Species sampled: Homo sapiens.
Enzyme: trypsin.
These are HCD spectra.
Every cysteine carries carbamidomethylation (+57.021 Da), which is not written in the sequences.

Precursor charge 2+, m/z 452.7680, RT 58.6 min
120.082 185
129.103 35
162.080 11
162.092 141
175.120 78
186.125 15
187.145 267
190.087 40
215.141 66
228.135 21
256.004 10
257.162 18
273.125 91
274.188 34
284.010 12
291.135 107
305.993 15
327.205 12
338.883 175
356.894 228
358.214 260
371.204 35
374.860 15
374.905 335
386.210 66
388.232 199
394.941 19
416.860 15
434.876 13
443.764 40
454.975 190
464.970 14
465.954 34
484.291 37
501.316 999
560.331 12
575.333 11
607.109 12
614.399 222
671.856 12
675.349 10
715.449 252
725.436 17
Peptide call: [+42.0106]-FTILNVR, very high
Modified residues: acetylation on the N-terminus | Chemical formula: C42H69N11O11 | Intensity explained: 66% | Backbone bonds with an ion: 6 of 6 | Source protein: Tyrosine-protein phosphatase non-receptor type 9 (PTPN9, P43378) | Position in protein: 96-102 | Protein's organism: Homo sapiens | Residues whose order the peaks leave open: none
Identified fragments: 120.082: immonium F; 162.092: a1; 175.120: y1; 187.145: internal TI-CO; 190.087: b1; 215.141: internal TI; 228.135: internal LN; 257.162: y2-NH3; 273.125: b2-H2O; 274.188: y2; 291.135: b2; 327.205: internal LNV; 371.204: y3-NH3; 386.210: b3-H2O; 388.232: y3; 443.764: parent-H2O^2; 484.291: y4-NH3; 501.316: y4; 614.399: y5; 715.449: y6